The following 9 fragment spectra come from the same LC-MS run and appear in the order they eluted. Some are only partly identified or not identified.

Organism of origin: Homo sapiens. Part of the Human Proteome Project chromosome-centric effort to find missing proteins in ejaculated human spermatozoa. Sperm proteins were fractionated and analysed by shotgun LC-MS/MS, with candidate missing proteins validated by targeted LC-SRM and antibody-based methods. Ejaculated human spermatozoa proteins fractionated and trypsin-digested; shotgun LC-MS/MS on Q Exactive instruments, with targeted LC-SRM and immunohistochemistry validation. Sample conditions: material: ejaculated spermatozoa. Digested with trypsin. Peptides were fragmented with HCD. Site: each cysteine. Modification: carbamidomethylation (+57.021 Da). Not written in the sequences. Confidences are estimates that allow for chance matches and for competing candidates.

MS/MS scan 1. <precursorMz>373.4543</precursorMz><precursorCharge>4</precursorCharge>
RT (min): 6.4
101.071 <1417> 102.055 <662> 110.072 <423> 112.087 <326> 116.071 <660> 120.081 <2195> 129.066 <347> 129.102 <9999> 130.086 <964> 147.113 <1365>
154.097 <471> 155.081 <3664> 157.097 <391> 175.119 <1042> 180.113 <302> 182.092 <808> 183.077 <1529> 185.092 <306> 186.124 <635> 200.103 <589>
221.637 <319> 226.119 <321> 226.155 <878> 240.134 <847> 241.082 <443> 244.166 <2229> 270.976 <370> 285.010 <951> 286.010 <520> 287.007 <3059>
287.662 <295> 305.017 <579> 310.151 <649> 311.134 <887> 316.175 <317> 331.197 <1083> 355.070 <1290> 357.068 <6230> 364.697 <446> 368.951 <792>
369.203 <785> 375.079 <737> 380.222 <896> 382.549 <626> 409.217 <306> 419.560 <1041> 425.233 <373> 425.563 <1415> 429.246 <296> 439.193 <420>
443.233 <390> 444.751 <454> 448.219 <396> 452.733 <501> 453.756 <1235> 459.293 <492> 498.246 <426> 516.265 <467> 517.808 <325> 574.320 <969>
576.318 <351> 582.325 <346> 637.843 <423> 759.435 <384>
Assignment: QAQEKFGKDKSPK
Match confidence: very strong, 99%
What each peak is: 147.113 is y1, 244.166 is y2, 331.197 is y3, 459.293 is y4, 574.320 is y5, 287.662 is y5++, 759.435 is y7, 380.222 is y7++, 453.756 is y8++, 517.808 is y9++, 582.325 is y10++, 200.103 is b2, 129.102 is y1-H2O, 130.086 is y1-NH3, 226.155 is y2-H2O, 157.097 is y3-H2O++, 221.637 is y4-NH3++, 444.751 is y8-H2O++, 637.843 is y11-NH3++, 182.092 is b2-H2O, 183.077 is b2-NH3, 310.151 is b3-H2O, 311.134 is b3-NH3, 439.193 is b4-H2O, 101.071 is a1, 368.951 is precursor-H2O++++, 429.246 is internal GKDK, 448.219 is internal FGKD, 102.055 is imm(E), 120.081 is imm(F), 369.203 is precursor-H2O++++ 13C

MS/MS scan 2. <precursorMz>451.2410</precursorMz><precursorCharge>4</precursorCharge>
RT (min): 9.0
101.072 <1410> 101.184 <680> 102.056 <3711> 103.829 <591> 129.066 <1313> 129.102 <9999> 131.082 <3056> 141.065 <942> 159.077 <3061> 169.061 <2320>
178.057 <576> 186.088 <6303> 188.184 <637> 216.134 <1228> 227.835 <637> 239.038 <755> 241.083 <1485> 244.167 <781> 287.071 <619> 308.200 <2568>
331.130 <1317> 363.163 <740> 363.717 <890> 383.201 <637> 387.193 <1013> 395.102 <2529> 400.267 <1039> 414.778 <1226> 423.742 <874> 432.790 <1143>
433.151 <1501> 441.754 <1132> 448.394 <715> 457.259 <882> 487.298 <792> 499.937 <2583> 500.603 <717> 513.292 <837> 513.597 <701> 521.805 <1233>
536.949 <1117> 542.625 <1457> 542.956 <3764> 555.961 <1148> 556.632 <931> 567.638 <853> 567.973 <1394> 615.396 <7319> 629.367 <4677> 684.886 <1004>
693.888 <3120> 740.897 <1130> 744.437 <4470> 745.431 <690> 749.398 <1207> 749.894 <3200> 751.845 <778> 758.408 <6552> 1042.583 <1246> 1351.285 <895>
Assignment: TGQEESKANIESKRPK
Match confidence: very strong, 99%
What each peak is: 244.167 is y2, 400.267 is y3, 615.396 is y5, 308.200 is y5++, 744.437 is y6, 521.805 is y9++, 629.367 is y11++, 693.888 is y12++, 758.408 is y13++, 567.638 is y15+++, 159.077 is b2, 129.102 is y1-H2O, 363.717 is y6-H2O++, 513.292 is y9-NH3++, 684.886 is y12-H2O++, 749.398 is y13-H2O++, 749.894 is y13-NH3++, 141.065 is b2-H2O, 131.082 is a2, 186.088 is internal GQ, 216.134 is internal SK, 101.072 is imm(Q), 102.056 is imm(E), 567.973 is y15+++ 13C

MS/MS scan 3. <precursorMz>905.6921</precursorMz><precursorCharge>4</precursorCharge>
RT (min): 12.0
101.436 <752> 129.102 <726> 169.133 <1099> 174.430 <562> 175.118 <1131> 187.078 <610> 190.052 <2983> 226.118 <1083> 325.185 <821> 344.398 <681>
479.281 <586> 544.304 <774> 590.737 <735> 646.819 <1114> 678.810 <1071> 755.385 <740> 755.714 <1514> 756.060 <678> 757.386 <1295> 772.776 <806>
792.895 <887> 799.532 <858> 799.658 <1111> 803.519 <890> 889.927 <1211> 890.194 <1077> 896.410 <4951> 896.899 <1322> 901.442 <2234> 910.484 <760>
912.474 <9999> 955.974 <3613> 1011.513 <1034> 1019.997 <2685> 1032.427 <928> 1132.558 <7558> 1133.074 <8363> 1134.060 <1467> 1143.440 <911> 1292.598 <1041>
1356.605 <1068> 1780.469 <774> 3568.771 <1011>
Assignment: [Acetyl]-M[Oxidation]EEGGRDKAPVQPQQSPAAAPGGTDEKPSGKERR
Match confidence: strong, 90%
What each peak is: 175.118 is y1, 479.281 is y8++, 757.386 is y14++, 792.895 is y15++, 912.474 is y18++, 955.974 is y19++, 1019.997 is y20++, 1132.558 is y22++, 755.385 is y22+++, 190.052 is b1, 1032.427 is b9, 1356.605 is b12, 678.810 is b12++, 1011.513 is y20-NH3++, 889.927 is b16-H2O++, 901.442 is precursor-NH3++++, 226.118 is internal QP, 325.185 is internal PVQ, 755.714 is y22+++ 13C

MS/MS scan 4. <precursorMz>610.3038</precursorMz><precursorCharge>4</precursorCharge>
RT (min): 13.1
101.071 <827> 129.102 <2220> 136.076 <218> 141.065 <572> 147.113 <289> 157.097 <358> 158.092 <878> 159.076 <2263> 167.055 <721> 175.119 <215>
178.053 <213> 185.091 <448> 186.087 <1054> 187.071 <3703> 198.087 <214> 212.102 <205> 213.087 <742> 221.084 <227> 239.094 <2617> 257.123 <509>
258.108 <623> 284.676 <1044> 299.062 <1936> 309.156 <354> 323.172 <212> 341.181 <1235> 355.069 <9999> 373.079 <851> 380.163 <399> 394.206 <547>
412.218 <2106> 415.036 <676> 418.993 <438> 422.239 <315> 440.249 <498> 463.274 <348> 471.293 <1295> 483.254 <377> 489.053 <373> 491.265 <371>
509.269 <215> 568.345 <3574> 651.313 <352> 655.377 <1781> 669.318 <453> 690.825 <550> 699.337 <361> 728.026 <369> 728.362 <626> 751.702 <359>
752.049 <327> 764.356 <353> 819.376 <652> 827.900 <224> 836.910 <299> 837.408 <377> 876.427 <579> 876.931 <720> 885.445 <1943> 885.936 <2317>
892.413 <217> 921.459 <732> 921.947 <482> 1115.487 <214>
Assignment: N[Deamidated]AAPDKAPGSGDRVSGSSQSPPNLK
Match confidence: moderate, 80%
Other possibilities: NAAPDKAPGSGDRVSGSSQ[Deamidated]SPPNLK (very weak, 5%)
What each peak is, taking the likeliest candidate: 147.113 is y1, 471.293 is y4, 568.345 is y5, 284.676 is y5++, 655.377 is y6, 836.910 is y17++, 885.445 is y18++, 187.071 is b2, 258.108 is b3, 669.318 is b7, 892.413 is b19++, 129.102 is y1-H2O, 827.900 is y17-H2O++, 876.427 is y18-H2O++, 876.931 is y18-NH3++, 651.313 is b7-H2O, 819.376 is b18-H2O++, 159.076 is a2, 309.156 is internal PPN, 341.181 is internal PDK, 412.218 is internal APDK, 422.239 is internal PPNL, 509.269 is internal PDKAP, 101.071 is imm(Q), 837.408 is y17++ 13C

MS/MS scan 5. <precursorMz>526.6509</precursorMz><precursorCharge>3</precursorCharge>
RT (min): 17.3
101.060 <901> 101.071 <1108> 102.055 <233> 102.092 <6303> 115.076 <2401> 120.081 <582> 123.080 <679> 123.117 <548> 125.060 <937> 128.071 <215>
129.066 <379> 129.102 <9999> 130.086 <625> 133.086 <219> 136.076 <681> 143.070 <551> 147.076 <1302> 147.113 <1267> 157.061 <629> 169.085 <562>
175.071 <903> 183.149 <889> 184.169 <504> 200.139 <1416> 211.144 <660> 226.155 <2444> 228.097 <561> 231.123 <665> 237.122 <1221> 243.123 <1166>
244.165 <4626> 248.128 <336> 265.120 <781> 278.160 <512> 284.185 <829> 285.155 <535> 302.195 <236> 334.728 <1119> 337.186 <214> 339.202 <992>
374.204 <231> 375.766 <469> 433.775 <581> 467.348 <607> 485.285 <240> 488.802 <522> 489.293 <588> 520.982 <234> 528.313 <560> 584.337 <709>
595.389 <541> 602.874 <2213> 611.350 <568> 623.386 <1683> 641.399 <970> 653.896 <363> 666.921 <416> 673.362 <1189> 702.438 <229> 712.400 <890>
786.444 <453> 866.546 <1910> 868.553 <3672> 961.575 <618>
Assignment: SSAKPIQPKLGNIPK
Match confidence: very strong, 99%
What each peak is: 147.113 is y1, 244.165 is y2, 528.313 is y5, 641.399 is y6, 866.546 is y8, 433.775 is y8++, 602.874 is y11++, 666.921 is y12++, 702.438 is y13++, 175.071 is b2, 374.204 is b4, 584.337 is b6, 712.400 is b7, 611.350 is b12++, 129.102 is y1-H2O, 130.086 is y1-NH3, 226.155 is y2-H2O, 489.293 is y9-NH3++, 157.061 is b2-H2O, 228.097 is b3-H2O, 147.076 is a2, 285.155 is internal LGN, 339.202 is internal PIQ, 623.386 is internal PKLGNI, 101.071 is imm(Q)

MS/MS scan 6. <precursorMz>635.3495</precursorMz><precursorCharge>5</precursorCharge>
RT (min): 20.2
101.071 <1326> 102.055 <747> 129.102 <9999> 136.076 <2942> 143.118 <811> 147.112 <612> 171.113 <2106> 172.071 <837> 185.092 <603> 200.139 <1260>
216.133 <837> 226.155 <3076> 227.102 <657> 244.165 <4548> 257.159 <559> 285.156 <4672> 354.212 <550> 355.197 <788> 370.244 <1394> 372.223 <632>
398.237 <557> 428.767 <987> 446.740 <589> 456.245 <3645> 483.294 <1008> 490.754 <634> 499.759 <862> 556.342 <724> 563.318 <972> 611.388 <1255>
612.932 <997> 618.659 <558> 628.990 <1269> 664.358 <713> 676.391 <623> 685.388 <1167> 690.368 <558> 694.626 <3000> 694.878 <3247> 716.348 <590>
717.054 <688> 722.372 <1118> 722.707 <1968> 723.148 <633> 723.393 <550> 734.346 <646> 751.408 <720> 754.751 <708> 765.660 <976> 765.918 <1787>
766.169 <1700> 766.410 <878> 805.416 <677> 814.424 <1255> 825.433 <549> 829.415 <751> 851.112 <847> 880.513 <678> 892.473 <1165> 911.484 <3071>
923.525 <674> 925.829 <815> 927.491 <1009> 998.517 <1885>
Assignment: LGNIPKASVKPSQPKEGDISKSPEEAIQPK
Match confidence: strong, 90%
What each peak is: 147.112 is y1, 244.165 is y2, 372.223 is y3, 556.342 is y5, 685.388 is y6, 814.424 is y7, 911.484 is y8, 456.245 is y8++, 998.517 is y9, 499.759 is y9++, 722.372 is y20+++, 925.829 is y26+++, 171.113 is b2, 285.156 is b3, 398.237 is b4, 880.513 is b9, 754.751 is b22+++, 129.102 is y1-H2O, 226.155 is y2-H2O, 354.212 is y3-H2O, 355.197 is y3-NH3, 490.754 is y9-H2O++, 805.416 is y15-H2O++, 143.118 is a2, 257.159 is a3, 370.244 is a4, 483.294 is internal PKASV, 611.388 is internal PKASVK, 101.071 is imm(Q), 102.055 is imm(E), 722.707 is y20+++ 13C

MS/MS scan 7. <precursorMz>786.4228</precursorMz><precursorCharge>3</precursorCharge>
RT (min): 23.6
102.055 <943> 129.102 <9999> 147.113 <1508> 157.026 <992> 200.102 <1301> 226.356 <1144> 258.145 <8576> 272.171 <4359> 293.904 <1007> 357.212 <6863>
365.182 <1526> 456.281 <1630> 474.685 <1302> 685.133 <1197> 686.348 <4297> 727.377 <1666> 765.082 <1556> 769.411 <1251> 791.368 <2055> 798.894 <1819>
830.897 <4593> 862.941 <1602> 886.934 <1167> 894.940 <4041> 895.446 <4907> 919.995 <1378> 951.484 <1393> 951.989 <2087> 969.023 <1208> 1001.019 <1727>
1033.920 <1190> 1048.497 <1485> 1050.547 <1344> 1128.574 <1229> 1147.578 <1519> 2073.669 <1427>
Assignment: SGLVVLKGQEAQVEKSEM[Oxidation]GVPR
Match confidence: strong, 90%
What each peak is: 272.171 is y2, 791.368 is y7, 1048.497 is y9, 1147.578 is y10, 830.897 is y15++, 894.940 is y16++, 951.484 is y17++, 1001.019 is y18++, 1050.547 is y19++, 258.145 is b3, 357.212 is b4, 456.281 is b5, 798.894 is y15-CH4SO++, 862.941 is y16-CH4SO++, 969.023 is y18-CH4SO++, 765.082 is precursor-CH4SO+++, 200.102 is internal AQ, 102.055 is imm(E), 895.446 is y16++ 13C, 951.989 is y17++ 13C

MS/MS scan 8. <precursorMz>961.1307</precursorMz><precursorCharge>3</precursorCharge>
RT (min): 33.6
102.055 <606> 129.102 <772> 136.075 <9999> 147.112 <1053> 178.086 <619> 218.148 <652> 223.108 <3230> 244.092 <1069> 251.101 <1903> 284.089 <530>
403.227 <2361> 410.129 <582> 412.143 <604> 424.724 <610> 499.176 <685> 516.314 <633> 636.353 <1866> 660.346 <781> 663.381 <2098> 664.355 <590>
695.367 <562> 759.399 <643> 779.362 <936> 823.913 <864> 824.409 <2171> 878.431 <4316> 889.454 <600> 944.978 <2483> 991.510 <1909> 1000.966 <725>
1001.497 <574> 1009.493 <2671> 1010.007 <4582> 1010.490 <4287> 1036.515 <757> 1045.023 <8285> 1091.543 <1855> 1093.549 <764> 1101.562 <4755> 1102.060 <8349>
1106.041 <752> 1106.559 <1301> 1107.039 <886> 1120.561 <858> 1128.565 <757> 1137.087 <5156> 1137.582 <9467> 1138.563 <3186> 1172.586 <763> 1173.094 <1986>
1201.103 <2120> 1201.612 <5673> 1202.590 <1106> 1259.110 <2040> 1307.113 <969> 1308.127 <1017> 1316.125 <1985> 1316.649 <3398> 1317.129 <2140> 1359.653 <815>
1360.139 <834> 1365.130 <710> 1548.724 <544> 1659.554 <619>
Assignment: YSN[Deamidated]DGAALAELEEQAASANKPNFRGTR
Match confidence: strong, 90%
Other possibilities: YSNDGAALAELEEQAASANKPN[Deamidated]FRGTR (very weak, 5%)
What each peak is, taking the likeliest candidate: 636.353 is y5, 695.367 is y13++, 759.399 is y14++, 823.913 is y15++, 944.978 is y17++, 1009.493 is y18++, 1045.023 is y19++, 1101.562 is y20++, 1137.087 is y21++, 1172.586 is y22++, 1201.103 is y23++, 1316.125 is y25++, 1359.653 is y26++, 251.101 is b2, 1000.966 is y18-NH3++, 1036.515 is y19-NH3++, 1128.565 is y21-NH3++, 1307.113 is y25-H2O++, 223.108 is a2, 244.092 is internal DGA, 102.055 is imm(E), 136.075 is imm(Y), 1102.060 is y20++ 13C, 1137.582 is y21++ 13C, 1173.094 is y22++ 13C, 1201.612 is y23++ 13C

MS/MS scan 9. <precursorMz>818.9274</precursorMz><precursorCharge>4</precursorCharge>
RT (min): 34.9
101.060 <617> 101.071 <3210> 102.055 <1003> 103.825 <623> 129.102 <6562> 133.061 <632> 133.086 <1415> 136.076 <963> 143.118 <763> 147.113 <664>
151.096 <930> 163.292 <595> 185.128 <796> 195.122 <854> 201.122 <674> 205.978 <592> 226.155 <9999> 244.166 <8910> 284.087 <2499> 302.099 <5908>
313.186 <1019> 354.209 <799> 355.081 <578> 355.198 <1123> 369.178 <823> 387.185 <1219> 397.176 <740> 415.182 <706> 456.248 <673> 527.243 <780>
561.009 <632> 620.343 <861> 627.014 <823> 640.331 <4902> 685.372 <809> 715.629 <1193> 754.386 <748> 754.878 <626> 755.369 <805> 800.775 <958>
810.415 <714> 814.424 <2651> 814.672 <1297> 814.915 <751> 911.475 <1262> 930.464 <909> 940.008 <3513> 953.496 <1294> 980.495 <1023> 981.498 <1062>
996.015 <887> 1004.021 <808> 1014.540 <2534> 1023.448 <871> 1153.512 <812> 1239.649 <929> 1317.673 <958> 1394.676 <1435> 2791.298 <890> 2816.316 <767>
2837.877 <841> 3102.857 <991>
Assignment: EGDIPKSPEEAIQPKEGDIPKSLEEAIQPK
Match confidence: strong, 90%
What each peak is: 147.113 is y1, 244.166 is y2, 814.424 is y7, 1014.540 is y9, 620.343 is y11++, 940.008 is y17++, 627.014 is y17+++, 953.496 is y26+++, 302.099 is b3, 415.182 is b4, 640.331 is b6, 1394.676 is b13, 810.415 is b15++, 129.102 is y1-H2O, 226.155 is y2-H2O, 355.198 is y3-NH3, 284.087 is b3-H2O, 397.176 is b4-H2O, 102.055 is a1, 387.185 is a4, 814.672 is precursor-NH3++++, 185.128 is internal AI, 201.122 is internal SL, 313.186 is internal PKS, 527.243 is internal PKEGD, 101.071 is imm(Q)